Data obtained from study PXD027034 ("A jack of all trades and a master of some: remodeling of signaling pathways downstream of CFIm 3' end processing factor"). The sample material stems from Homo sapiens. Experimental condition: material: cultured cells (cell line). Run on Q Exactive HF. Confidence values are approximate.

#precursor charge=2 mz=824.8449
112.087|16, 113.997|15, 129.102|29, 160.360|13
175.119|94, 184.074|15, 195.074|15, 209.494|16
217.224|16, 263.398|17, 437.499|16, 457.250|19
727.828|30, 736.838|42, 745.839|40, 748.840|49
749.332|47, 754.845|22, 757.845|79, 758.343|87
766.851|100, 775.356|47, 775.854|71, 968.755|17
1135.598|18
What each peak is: nothing assigned
Proposed sequence: unknown
Neutral mass: 1647.675 Da